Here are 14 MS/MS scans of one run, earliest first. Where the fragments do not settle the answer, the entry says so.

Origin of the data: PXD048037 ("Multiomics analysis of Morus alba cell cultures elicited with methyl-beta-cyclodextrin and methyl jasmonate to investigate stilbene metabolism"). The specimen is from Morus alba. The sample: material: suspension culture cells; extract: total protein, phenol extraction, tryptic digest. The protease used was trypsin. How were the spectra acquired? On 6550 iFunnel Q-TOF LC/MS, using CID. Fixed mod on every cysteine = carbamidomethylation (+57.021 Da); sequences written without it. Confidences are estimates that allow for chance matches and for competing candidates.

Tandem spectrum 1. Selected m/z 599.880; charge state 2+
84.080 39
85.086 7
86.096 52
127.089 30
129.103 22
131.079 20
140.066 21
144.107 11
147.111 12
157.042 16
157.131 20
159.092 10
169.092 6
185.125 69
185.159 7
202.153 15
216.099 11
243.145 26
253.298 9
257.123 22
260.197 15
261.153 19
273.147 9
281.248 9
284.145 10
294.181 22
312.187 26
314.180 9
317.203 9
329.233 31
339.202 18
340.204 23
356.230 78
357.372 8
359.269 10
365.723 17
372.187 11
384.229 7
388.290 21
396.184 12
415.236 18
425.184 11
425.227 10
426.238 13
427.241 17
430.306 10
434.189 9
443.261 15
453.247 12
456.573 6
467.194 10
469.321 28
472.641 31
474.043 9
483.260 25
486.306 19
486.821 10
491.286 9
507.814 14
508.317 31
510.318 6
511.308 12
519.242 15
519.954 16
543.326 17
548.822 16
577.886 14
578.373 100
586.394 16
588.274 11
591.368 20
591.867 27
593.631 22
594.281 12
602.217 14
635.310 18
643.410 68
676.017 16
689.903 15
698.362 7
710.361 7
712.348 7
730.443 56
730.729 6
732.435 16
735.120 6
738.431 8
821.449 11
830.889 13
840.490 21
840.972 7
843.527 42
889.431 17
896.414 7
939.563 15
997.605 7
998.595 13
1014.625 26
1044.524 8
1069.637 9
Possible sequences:
1. IAK(+43.01)LSGGVAVIK | about even
2. LAK(+43.01)LSGGVAVLK | about even
Mass alone cannot separate the I and L versions.
Precursor neutral mass: 1197.745 Da
Fragment annotation (first sequence):
84.080: imm K-NH3
86.096: imm L/I
129.103: y1-H2O
147.111: y1
157.131: a2
185.125: b2
260.197: y2
339.202: b3-NH3
356.230: b3
359.269: y3
365.723: y8²⁺
430.306: y4
443.261: internal AK(+43.01)LS
469.321: b4
507.814: y10²⁺
586.394: y6
591.368: parent-NH3²⁺
591.867: parent-NH3²⁺ iso1
643.410: y7
730.443: y8
840.490: b9
843.527: y9
939.563: b10
997.605: y10-NH3
1014.625: y10

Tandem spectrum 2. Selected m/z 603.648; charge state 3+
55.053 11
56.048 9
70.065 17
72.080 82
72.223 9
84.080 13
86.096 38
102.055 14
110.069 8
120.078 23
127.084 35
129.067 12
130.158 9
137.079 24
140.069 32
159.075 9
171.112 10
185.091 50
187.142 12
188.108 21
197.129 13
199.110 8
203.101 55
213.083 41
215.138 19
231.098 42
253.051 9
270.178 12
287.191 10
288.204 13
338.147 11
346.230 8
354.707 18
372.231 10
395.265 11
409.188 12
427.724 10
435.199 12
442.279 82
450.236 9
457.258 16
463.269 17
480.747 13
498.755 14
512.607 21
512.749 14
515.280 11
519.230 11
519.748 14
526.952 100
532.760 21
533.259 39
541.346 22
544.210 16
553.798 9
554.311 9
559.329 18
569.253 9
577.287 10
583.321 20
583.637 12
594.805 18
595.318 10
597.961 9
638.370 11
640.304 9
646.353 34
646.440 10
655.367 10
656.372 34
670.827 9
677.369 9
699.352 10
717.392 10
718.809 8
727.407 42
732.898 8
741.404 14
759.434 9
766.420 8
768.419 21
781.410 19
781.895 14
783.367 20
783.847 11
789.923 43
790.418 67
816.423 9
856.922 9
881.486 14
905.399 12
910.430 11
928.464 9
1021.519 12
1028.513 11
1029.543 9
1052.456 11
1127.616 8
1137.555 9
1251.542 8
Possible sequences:
1. ETPEAHVFK(+43.01)ADVPGLR | about even
Precursor neutral mass: 1807.922 Da
Fragment annotation:
70.065: imm P
72.080: imm V
86.096: imm L/I
102.055: a1
110.069: imm H
120.078: imm F
203.101: a2
213.083: b2-H2O
231.098: b2
288.204: y2
338.147: internal EAH
435.199: internal PEAH
442.279: y4
526.952: y14³⁺
532.760: b9-H2O²⁺
533.259: b9-NH3²⁺
541.346: y5
577.287: b10²⁺
638.370: y6-H2O
656.372: y6
727.407: y7
732.898: y13-NH3²⁺
741.404: y13²⁺
781.410: y14-NH3²⁺
789.923: y14²⁺
790.418: y14²⁺ iso1
881.486: y8-NH3
1127.616: y10-NH3

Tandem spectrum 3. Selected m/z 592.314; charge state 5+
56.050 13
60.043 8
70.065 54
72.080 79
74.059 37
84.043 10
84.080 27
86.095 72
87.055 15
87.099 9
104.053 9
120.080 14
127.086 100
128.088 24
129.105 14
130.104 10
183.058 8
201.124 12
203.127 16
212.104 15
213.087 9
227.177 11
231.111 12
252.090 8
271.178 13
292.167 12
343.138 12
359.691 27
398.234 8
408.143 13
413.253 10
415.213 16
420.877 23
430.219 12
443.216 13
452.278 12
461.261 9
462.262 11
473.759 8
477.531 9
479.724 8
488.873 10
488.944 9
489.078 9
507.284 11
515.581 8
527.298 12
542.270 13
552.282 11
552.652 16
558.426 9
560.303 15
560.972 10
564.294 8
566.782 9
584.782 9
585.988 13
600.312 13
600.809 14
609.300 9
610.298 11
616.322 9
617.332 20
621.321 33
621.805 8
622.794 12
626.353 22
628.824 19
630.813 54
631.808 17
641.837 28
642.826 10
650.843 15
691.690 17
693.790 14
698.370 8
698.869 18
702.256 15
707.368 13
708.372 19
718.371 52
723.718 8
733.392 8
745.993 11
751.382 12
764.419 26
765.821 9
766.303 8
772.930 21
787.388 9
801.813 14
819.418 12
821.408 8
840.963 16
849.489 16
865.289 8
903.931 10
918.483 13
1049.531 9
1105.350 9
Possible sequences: unassigned
Precursor neutral mass: 2956.534 Da

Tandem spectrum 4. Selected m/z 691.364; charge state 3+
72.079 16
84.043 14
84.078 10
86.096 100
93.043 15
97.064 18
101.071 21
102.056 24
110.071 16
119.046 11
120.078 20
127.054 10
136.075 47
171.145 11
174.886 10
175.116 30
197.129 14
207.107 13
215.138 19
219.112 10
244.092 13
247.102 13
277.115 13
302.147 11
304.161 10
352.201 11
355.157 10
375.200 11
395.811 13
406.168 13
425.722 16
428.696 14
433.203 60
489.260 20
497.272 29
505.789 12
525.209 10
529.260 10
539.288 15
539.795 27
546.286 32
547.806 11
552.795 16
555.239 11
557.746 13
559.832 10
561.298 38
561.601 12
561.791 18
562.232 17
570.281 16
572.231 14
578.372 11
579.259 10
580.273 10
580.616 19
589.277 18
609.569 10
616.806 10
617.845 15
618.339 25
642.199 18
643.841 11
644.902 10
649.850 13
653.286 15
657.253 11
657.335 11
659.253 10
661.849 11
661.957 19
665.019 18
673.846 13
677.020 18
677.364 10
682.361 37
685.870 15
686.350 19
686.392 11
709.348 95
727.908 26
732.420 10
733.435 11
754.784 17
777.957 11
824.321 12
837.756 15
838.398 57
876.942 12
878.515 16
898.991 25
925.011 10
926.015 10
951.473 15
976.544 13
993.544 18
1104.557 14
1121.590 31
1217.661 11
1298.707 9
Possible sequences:
1. ITLHLK(+43.01)EDQLEYLEER | highly likely
Molecular formula: C91H146N24O31; Cleavages seen: 11 of 15; Protein: Heat shock cognate protein 80 (L484_020213, W9RXY8); Precursor neutral mass: 2071.070 Da
Fragment annotation:
84.043: imm E-H2O
86.096: imm L/I
101.071: imm Q
102.056: imm E
110.071: imm H
136.075: imm Y
175.116: y1
197.129: b2-H2O
215.138: b2
244.092: internal DQ
304.161: y2
433.203: y3
497.272: b8²⁺
529.260: y4-NH3
546.286: y4
552.795: b9-NH3²⁺
561.298: b9²⁺
578.372: b5
589.277: y9-NH3²⁺
617.845: b10²⁺
673.846: b11-NH3²⁺
682.361: b11²⁺
709.348: y5
838.398: y6
878.515: b7
951.473: y7
993.544: b8
1104.557: b9-NH3
1121.590: b9
1217.661: b10-NH3

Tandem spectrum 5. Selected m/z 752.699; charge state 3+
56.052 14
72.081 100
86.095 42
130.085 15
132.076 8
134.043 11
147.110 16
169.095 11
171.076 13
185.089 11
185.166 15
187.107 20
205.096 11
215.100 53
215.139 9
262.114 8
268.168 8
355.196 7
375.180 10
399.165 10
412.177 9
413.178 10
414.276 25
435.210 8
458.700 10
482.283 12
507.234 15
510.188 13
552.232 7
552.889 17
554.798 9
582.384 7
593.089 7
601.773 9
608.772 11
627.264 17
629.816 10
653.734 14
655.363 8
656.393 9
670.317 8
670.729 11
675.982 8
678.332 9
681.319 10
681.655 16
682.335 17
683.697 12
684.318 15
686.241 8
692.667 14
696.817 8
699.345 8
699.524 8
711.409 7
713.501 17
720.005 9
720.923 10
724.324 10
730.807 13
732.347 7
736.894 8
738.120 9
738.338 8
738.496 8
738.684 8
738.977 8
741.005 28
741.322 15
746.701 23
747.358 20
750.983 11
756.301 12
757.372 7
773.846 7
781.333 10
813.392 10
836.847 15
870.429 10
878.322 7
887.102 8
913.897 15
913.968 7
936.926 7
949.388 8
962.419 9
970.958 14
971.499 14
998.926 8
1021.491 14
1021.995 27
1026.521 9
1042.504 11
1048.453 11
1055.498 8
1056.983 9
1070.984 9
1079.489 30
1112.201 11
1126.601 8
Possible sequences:
1. VDTNSNLFTTVTVDEPAPGLK, carrying a potassium ion in place of a proton (+37.956 Da) at an undetermined site | less likely
Precursor neutral mass: 2255.075 Da
Fragment annotation:
72.081: imm V
86.095: imm L/I
130.085: y1-NH3
147.110: y1
187.107: a2
215.100: b2
412.177: b4-H2O
414.276: y4
711.409: y7
746.701: parent-H2O³⁺
870.429: y16²⁺
913.968: y17²⁺
970.958: y18²⁺
1021.491: y19²⁺
1021.995: y19²⁺ iso1

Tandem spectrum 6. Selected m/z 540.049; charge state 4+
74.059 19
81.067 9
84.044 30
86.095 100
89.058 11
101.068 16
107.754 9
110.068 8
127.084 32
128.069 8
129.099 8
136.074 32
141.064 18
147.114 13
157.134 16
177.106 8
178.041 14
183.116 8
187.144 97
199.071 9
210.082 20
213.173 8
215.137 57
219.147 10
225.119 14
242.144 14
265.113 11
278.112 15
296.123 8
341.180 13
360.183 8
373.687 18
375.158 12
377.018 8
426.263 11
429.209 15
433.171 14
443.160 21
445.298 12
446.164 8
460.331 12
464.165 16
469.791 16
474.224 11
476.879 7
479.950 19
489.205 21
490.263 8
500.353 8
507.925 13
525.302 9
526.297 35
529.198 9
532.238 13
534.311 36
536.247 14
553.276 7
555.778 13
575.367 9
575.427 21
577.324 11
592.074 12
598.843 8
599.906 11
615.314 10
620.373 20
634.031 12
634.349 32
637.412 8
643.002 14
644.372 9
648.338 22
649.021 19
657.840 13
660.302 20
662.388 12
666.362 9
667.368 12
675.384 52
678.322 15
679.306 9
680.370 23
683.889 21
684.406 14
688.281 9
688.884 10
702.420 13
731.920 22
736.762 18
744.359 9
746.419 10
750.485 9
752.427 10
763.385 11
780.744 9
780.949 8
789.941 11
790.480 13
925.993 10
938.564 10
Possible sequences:
1. TLADYNIQK(+43.01)ESTLHLVLR | less likely
Precursor neutral mass: 2156.167 Da
Fragment annotation:
74.059: a1
84.044: imm E-H2O
86.095: imm L/I
110.068: imm H
136.074: imm Y
187.144: a2
215.137: b2
429.209: internal QK(+43.01)E
469.791: y8²⁺
500.353: y4
525.302: y9-H2O²⁺
534.311: y9²⁺
553.276: b14³⁺
620.373: y5-NH3
637.412: y5
648.338: y16³⁺
660.302: b6-H2O
675.384: y11-NH3²⁺
683.889: y11²⁺
731.920: y12-NH3²⁺
750.485: y6
938.564: y8

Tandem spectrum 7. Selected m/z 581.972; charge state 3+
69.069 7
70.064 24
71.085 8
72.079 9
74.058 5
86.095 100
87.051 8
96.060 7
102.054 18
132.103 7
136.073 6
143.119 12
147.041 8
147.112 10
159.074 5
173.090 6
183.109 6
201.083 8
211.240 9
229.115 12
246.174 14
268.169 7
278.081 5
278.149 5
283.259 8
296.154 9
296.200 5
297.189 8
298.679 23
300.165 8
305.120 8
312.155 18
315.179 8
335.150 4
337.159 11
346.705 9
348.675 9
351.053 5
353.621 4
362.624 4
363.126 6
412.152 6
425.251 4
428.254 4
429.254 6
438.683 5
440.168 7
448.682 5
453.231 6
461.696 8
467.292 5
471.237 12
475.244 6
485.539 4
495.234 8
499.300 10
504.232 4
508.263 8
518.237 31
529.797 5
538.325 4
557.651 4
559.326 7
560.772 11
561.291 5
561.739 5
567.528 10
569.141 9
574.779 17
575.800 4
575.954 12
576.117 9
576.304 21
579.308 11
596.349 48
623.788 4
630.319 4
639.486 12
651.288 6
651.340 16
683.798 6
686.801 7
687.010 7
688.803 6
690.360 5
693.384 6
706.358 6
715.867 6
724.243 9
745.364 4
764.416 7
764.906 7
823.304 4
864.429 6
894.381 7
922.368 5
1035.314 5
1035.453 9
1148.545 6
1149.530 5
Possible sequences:
1. EALEGADVVIIPAGVPR and a calcium ion in place of two protons (+37.947 Da), position not fixed by the fragments | highly likely
Protein: Malate dehydrogenase (L484_018688, W9S9W9); Precursor neutral mass: 1742.894 Da
Fragment annotation:
70.064: imm P
72.079: imm V
86.095: imm L/I
102.054: a1
173.090: a2
201.083: b2
296.154: b3-H2O
298.679: y6²⁺
346.705: y7-NH3²⁺
428.254: y4
499.300: y5
575.954: parent-H2O³⁺
576.304: parent-NH3³⁺
579.308: y6-NH3
596.349: y6
651.340: y13²⁺
715.867: y14²⁺
724.243: b7
823.304: b8
894.381: a9
922.368: b9
1035.453: b10
1148.545: b11

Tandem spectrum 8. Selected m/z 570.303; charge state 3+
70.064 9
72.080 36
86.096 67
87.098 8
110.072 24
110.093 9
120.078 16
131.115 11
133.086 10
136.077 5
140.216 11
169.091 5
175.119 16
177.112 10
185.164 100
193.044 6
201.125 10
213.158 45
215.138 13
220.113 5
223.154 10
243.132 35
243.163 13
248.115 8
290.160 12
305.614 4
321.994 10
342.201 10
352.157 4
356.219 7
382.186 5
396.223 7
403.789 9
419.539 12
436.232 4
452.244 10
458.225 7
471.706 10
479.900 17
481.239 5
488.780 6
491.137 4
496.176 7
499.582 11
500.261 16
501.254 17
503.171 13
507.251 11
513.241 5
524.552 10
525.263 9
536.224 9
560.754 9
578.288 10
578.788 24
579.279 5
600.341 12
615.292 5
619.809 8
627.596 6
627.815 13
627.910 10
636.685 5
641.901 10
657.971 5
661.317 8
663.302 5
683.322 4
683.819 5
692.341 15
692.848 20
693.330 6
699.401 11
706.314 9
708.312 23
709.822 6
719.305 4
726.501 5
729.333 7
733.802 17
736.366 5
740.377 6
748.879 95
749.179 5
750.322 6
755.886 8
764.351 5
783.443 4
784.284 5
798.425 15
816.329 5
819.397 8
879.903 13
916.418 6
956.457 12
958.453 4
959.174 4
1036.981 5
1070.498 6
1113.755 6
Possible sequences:
1. LVLEVAQHLGES(+27.99)MVR | more likely than not
Precursor neutral mass: 1707.887 Da
Fragment annotation:
72.080: imm V
86.096: imm L/I
87.098: imm L/I iso1
110.072: imm H
175.119: y1
185.164: a2
213.158: b2
342.201: internal VLE
436.232: internal VAQH
578.288: y10²⁺
627.815: y11²⁺
683.322: y12-H2O²⁺
683.819: y12-NH3²⁺
692.341: y12²⁺
692.848: y12²⁺ iso1
706.314: y6
740.377: y13-NH3²⁺
748.879: y13²⁺
798.425: y14²⁺
819.397: y7
956.457: y8

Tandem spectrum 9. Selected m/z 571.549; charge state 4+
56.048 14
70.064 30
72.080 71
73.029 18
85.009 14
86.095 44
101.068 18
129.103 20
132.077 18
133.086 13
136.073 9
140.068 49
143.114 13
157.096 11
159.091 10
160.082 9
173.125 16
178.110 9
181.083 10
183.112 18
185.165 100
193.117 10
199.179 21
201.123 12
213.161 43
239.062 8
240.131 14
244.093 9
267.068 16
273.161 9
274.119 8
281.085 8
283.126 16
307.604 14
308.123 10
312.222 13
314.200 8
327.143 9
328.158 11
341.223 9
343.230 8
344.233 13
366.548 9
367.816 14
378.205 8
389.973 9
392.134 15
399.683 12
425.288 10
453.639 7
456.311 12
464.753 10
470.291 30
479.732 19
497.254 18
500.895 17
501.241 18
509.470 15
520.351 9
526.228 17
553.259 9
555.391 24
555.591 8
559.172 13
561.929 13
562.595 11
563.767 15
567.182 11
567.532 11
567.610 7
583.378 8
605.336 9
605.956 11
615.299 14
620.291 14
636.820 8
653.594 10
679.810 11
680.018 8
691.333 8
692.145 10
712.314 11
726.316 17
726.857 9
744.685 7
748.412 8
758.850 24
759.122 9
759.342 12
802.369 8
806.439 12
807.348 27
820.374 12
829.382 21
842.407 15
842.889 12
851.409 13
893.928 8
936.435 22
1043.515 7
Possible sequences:
1. VLVTGLPSSASWQDLK(+43.01)DHMR | less likely
Precursor neutral mass: 2282.167 Da
Fragment annotation:
70.064: imm P
72.080: imm V
86.095: imm L/I
159.091: imm W
185.165: a2
213.161: b2
312.222: b3
470.291: b5
583.378: b6
679.810: y10²⁺
712.314: y5-NH3
758.850: y12²⁺
802.369: y13²⁺

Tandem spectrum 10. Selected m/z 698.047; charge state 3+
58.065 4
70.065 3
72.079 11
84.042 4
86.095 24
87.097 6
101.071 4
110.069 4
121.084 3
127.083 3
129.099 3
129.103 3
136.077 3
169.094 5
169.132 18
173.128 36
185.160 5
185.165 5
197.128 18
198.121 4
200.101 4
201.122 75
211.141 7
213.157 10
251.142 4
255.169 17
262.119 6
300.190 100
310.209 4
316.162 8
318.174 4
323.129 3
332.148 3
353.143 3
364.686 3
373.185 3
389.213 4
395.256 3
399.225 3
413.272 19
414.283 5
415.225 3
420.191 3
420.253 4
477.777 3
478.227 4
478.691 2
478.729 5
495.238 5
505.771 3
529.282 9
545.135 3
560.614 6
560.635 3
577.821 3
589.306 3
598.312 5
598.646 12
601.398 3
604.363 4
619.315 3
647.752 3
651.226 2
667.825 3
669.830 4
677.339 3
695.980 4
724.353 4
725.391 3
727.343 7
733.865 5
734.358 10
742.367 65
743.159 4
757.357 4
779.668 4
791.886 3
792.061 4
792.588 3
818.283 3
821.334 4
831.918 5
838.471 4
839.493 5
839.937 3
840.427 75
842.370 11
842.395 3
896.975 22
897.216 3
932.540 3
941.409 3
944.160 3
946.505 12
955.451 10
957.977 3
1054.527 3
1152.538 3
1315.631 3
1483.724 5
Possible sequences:
1. SLVLPVPAFNVIN(+0.98)GGSHAGNK | almost certain
Molecular formula: C94H150N26O28; Cleavages seen: 12 of 20; Protein: phosphopyruvate hydratase (L484_003561, W9RDF9); Precursor neutral mass: 2091.119 Da
Fragment annotation:
70.065: imm P
72.079: imm V
86.095: imm L/I
110.069: imm H
129.103: y1-H2O
169.132: internal PV-CO
173.128: a2
185.165: internal LV-CO
197.128: internal PV
201.122: b2
211.141: internal LP
213.157: internal LV
262.119: internal FN
300.190: b3
310.209: internal VLP
316.162: internal PAF
318.174: y3
389.213: y4
395.256: b4-H2O
413.272: b4
478.227: y10²⁺
478.729: y10²⁺ iso1
598.312: y18³⁺
727.343: y8
742.367: y15²⁺
791.886: y16²⁺
831.918: y17-NH3²⁺
840.427: y17²⁺
842.370: y9
896.975: y18²⁺
946.505: y19²⁺
955.451: y10
1054.527: y11
1315.631: y13
1483.724: y15

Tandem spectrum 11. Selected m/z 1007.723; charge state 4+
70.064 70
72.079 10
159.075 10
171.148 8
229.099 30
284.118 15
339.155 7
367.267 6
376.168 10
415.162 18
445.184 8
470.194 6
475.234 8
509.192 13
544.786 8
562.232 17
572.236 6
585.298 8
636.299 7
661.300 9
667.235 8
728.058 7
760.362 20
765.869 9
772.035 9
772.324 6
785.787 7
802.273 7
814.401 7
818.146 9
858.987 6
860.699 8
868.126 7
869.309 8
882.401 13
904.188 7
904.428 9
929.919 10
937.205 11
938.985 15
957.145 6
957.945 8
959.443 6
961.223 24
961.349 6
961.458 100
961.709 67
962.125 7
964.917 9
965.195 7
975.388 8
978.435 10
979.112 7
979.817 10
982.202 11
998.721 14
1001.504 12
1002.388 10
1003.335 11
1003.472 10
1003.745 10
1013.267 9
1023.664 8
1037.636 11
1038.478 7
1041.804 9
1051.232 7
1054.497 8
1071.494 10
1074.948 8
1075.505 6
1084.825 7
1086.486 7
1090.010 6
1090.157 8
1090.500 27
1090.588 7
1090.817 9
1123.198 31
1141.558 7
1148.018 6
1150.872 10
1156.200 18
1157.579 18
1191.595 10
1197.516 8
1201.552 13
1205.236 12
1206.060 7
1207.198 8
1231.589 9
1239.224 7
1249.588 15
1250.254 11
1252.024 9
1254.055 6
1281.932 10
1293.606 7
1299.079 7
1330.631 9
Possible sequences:
1. DAPMFVVGVNEHEYKPELDIVSNASCTTNCLAPLAK with a potassium ion in place of a proton (+37.956 Da) (unlocalised) | about even
Precursor neutral mass: 4026.863 Da
Fragment annotation:
70.064: imm P
72.079: imm V
159.075: a2
284.118: b3
376.168: internal PMF
415.162: b4
475.234: internal PMFV
544.786: y10²⁺
562.232: b5
661.300: b6
760.362: b7
959.443: y18-NH3²⁺
1003.472: parent-NH3⁴⁺
1038.478: b18-H2O²⁺
1090.157: y29³⁺
1090.500: y29³⁺ iso1
1123.198: y30³⁺
1156.200: y31³⁺
1197.516: b11
1205.236: y32³⁺
1231.589: y11-NH3

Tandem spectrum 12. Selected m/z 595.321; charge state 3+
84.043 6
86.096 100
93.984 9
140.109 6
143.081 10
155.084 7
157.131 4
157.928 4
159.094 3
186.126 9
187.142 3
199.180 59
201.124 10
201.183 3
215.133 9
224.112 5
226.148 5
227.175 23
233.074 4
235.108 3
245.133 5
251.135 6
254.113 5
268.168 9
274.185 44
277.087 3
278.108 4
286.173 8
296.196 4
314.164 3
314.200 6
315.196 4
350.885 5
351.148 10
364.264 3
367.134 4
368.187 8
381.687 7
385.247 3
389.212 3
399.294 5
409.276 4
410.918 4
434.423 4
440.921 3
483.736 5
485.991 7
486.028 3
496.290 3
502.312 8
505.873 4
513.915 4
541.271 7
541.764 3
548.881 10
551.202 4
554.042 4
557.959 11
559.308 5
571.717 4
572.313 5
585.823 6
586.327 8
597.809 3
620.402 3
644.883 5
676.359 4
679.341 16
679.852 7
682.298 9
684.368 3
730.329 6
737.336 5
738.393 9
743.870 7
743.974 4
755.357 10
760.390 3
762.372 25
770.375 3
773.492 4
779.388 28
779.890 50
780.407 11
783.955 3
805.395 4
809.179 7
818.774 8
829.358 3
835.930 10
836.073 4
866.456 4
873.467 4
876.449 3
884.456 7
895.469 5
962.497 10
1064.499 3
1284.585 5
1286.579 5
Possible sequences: no peptide assigned
Precursor neutral mass: 1782.941 Da

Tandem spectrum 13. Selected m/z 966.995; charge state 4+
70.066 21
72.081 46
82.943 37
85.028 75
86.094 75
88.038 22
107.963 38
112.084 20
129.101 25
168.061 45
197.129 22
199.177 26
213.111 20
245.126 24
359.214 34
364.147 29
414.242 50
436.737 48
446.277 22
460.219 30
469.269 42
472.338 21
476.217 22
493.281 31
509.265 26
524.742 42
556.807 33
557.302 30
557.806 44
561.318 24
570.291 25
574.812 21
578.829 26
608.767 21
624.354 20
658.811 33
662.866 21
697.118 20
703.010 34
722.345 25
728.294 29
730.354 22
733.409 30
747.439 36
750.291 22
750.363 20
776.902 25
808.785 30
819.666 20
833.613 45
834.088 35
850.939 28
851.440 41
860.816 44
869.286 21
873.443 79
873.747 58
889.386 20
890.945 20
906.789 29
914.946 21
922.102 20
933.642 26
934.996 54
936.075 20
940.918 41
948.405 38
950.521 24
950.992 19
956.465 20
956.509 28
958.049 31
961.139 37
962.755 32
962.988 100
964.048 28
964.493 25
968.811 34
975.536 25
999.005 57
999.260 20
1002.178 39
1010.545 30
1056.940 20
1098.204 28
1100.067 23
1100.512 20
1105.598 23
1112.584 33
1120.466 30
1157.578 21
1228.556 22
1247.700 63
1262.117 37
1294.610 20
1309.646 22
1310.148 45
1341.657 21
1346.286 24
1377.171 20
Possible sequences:
1. KGSITSVQAIYVPADDLTDPAPATTFAHLDATTVLSR with a sodium ion in place of a proton (+21.982 Da); the site is not settled | about even
Precursor neutral mass: 3863.951 Da
Fragment annotation:
70.066: imm P
72.081: imm V
86.094: imm L/I
88.038: imm D
245.126: y2-NH3
436.737: b9²⁺
469.269: b5-H2O
493.281: b10²⁺
556.807: y10²⁺
557.302: b6-NH3
574.812: b11²⁺
624.354: b12²⁺
747.439: y7
776.902: b15²⁺
850.939: y16²⁺
851.440: y16²⁺ iso1
873.443: y25³⁺
890.945: b17²⁺
934.996: y18²⁺
962.755: parent-NH3⁴⁺
975.536: y9
999.005: b19²⁺
1112.584: y10
1247.700: b12
1309.646: y25²⁺
1310.148: y25²⁺ iso1
1341.657: b26²⁺
1377.171: b27²⁺

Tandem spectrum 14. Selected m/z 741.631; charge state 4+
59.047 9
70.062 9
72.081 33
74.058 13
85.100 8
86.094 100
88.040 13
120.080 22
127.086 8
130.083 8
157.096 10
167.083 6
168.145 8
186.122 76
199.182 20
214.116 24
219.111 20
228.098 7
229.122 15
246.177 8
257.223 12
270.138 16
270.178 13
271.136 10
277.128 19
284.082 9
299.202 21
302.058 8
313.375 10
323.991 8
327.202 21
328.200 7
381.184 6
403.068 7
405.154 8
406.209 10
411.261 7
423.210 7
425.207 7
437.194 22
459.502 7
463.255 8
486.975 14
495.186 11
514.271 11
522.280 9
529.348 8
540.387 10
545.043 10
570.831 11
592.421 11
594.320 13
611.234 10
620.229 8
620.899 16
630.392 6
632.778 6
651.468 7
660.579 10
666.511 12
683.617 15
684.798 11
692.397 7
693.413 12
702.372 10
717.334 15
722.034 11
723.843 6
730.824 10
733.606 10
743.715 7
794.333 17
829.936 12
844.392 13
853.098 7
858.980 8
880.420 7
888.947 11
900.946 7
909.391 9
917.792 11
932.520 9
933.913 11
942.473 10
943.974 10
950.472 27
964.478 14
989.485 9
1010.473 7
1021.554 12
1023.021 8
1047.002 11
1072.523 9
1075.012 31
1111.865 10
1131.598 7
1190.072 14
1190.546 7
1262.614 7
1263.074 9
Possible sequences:
1. NVLIFDLGGGTFDVSLLTIEEGIFEVK + a calcium ion in place of two protons (+37.947 Da) (site open) | about even
Precursor neutral mass: 2962.495 Da
Fragment annotation:
72.081: imm V
74.058: y1²⁺
86.094: imm L/I
88.040: imm D
120.080: imm F
130.083: y1-NH3
186.122: a2
214.116: b2
246.177: y2
299.202: a3
327.202: b3
522.280: y4
692.397: y6
702.372: b6
950.472: y8
989.485: y17²⁺
1075.012: y20²⁺
1262.614: y23²⁺